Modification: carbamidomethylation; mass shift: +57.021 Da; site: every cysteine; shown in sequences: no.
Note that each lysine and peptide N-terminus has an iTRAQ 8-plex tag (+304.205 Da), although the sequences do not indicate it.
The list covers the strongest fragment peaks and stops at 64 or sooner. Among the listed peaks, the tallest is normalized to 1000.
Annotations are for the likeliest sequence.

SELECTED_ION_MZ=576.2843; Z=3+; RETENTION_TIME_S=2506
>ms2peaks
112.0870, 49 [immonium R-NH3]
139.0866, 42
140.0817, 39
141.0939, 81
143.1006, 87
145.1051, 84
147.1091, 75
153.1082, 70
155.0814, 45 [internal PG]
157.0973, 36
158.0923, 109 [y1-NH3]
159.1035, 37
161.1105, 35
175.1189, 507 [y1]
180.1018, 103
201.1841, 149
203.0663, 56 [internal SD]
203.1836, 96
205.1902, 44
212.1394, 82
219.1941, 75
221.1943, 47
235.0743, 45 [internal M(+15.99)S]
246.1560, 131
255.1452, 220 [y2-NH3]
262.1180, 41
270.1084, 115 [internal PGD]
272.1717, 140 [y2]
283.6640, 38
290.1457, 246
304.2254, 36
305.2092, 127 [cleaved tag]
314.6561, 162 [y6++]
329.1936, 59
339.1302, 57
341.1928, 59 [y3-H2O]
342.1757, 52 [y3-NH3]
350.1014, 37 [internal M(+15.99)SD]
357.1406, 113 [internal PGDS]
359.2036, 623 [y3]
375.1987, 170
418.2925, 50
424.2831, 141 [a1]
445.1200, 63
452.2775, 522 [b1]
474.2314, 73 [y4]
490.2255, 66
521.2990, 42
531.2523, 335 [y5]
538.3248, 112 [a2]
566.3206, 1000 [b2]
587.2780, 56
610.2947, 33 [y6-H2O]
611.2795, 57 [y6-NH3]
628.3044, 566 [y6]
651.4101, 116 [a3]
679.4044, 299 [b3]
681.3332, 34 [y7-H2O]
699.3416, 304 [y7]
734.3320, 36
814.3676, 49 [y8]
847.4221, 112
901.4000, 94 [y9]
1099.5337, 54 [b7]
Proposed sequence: FNLM(+15.99)SDAPGDSPR
Conf.: 0.99
Alternatives: n/a
Modified residues: oxidation on M4
Backbone bonds with an ion: 12 of 12
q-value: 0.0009

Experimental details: The sample under study is from Rattus rattus. Conditions of this sample: material: INS-1E insulinoma cells; strain: INS-1E. Protein cleavage by trypsin. Acquisition: HCD on LTQ Orbitrap Velos.